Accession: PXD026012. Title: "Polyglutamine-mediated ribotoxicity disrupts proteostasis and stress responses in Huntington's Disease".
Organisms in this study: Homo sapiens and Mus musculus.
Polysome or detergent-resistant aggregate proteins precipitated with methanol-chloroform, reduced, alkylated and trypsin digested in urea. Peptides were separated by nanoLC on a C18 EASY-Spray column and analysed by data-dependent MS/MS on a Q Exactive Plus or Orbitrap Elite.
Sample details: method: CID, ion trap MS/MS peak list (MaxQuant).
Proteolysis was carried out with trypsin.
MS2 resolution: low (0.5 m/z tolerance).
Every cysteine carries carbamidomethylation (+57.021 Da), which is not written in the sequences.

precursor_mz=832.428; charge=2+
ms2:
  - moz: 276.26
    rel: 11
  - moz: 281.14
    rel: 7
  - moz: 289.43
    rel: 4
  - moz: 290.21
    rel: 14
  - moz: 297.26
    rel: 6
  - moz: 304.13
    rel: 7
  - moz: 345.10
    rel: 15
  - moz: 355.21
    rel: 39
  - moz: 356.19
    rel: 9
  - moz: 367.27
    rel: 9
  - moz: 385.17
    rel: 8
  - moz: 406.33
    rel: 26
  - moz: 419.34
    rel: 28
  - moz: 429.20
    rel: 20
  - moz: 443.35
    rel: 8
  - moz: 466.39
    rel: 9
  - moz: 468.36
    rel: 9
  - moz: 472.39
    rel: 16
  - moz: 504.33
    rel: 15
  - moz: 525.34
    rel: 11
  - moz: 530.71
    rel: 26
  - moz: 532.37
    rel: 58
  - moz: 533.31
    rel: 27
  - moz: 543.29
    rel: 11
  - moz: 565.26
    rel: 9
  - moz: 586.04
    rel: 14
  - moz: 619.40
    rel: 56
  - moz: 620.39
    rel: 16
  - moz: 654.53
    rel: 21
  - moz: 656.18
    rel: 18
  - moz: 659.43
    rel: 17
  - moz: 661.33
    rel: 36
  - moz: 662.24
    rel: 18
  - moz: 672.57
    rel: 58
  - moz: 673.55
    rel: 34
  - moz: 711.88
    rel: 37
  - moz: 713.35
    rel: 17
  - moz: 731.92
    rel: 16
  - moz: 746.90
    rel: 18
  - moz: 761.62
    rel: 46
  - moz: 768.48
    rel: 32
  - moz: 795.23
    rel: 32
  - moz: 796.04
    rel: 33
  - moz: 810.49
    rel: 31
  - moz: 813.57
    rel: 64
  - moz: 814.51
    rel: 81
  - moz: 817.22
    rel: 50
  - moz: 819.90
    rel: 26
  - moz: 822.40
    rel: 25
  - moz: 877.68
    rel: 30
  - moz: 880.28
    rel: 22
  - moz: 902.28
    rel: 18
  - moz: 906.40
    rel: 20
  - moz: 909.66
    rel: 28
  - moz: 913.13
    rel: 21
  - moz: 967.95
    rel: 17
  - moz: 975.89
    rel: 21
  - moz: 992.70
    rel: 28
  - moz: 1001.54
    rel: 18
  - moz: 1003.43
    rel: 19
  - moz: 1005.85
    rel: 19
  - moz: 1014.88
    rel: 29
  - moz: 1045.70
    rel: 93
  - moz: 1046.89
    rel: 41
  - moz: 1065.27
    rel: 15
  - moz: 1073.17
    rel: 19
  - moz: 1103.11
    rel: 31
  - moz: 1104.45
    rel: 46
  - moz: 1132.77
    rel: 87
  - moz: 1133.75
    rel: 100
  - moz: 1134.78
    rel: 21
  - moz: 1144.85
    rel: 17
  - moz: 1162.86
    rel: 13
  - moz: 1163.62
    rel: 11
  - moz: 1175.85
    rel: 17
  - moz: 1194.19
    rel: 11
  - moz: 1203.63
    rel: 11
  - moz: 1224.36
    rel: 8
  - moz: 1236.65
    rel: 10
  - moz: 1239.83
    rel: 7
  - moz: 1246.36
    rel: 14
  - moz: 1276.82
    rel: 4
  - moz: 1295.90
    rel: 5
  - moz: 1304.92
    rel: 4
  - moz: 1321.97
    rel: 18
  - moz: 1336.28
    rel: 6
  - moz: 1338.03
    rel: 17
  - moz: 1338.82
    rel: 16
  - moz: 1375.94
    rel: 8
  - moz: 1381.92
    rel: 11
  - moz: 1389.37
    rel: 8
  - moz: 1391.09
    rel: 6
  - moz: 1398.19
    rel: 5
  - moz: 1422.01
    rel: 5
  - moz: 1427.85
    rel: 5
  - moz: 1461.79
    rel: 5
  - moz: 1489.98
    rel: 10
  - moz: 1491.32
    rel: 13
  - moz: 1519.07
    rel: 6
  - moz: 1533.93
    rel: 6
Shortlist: {"(+43.01)-VFEISPFEPWITR": "85%"}
PTMs: carbamylation on the N-terminus
Cleavages seen: 8 of 12
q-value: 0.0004
From protein: NADH dehydrogenase [ubiquinone] 1 alpha subcomplex subunit 9, mitochondrial (NDUFA9, Q16795)
Protein positions: 304-316
Protein's organism: Homo sapiens
Order not fixed by the main ion series: P6-E8, P9-I11
Explained peaks:
ion	m/z
y2+	276.26
b2+	290.21
b3+	419.34
a4+	504.33
b4+	532.37
b4+ 13C	533.31
b5+	619.40
b5+ 13C	620.39
y5-H2O+	654.53
y5+	672.57
y12++	761.62
b8+	992.70
y8+	1045.70
y8+ 13C	1046.89
y9+	1132.77
a12+	1461.79
b12+	1489.98